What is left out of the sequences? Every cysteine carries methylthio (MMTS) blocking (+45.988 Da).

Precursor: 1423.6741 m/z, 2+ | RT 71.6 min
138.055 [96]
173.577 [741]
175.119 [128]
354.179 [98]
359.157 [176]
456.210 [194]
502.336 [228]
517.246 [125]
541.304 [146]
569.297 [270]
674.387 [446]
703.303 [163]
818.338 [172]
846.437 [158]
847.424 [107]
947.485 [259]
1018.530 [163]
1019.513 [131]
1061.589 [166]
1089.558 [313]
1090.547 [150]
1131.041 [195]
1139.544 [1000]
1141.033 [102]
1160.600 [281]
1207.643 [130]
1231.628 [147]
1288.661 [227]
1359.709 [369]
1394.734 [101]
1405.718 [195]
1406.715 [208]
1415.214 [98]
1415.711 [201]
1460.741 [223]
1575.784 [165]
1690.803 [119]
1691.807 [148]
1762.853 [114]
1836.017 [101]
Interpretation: VGDSPIPGAGAYADDTAGAAAATGDGDTLLR (99%)
Modifications: none
Theoretical neutral mass: 2845.3366 Da
Matched intensity: 65%
Bonds covered: 17 of 30
Protein: N(4)-(beta-N-acetylglucosaminyl)-L-asparaginase (Aga, Q64191)
Species: Mus musculus
Order not fixed by the main ion series: V1-S4, P7-A13, G24-D25, G26-D27, T28-L30
Peak annotations:
138.055 [96] (none)
173.577 [741] (none)
175.119 [128] (y1)
354.179 [98] (internal PGAGA)
359.157 [176] (b4)
456.210 [194] (b5)
502.336 [228] (y4)
517.246 [125] (internal PGAGAY)
541.304 [146] (a6)
569.297 [270] (b6)
674.387 [446] (y6)
703.303 [163] (none)
818.338 [172] (none)
846.437 [158] (y8)
847.424 [107] (none)
947.485 [259] (y9)
1018.530 [163] (y10)
1019.513 [131] (none)
1061.589 [166] (none)
1089.558 [313] (y11)
1090.547 [150] (none)
1131.041 [195] (y25-NH3 2+)
1139.544 [1000] (y25 2+)
1141.033 [102] (none)
1160.600 [281] (y12)
1207.643 [130] (none)
1231.628 [147] (y13)
1288.661 [227] (y14)
1359.709 [369] (y15)
1394.734 [101] (none)
1405.718 [195] (none)
1406.715 [208] (none)
1415.214 [98] (none)
1415.711 [201] (none)
1460.741 [223] (y16)
1575.784 [165] (y17)
1690.803 [119] (y18)
1691.807 [148] (y18 isotope)
1762.853 [114] (none)
1836.017 [101] (none)

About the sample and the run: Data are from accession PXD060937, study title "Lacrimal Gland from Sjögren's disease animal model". The biological material was derived from Mus musculus. The sample: material: lacrimal gland; strain: BALB/c; health: healthy control; time: 38 weeks of age; extract: urea lysate, S-Trap tryptic digest. Proteolysis was carried out with trypsin. Fragmentation: HCD; instrument: Orbitrap Fusion ETD.